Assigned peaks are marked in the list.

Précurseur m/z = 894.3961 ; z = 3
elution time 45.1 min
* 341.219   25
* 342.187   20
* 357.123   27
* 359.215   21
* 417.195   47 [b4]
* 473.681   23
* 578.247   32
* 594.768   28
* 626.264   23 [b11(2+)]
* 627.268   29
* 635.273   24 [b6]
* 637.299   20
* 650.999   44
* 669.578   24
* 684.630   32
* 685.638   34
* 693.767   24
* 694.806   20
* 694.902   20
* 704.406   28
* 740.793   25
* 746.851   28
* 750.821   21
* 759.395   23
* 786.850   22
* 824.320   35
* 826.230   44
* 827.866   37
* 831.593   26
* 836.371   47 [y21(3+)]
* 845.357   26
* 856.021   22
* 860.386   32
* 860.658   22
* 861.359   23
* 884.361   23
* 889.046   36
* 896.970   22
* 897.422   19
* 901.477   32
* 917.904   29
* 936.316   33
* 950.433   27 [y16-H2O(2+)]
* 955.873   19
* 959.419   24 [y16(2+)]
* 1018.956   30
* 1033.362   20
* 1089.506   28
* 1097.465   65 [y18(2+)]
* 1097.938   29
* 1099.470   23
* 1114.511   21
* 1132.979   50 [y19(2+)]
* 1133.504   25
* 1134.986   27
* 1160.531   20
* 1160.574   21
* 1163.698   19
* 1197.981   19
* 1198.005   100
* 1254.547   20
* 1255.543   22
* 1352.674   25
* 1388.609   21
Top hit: SSIEAM[+15.9949]EESDRPC[+71.0371]EISEIDDNPK
Chance of being right: 0.60
Observed mass: 2680.166 Da

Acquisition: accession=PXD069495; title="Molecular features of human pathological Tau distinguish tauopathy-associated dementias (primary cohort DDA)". The analysed material came from Homo sapiens. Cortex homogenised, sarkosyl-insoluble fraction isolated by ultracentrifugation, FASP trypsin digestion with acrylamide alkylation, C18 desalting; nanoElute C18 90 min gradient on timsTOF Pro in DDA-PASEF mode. Recorded for this sample: material: cerebral cortex; clinical group: Alzheimer disease; extract: sarkosyl-insoluble fraction. Enzymatic digestion was performed using trypsin. The spectra were recorded on timsTOF Pro.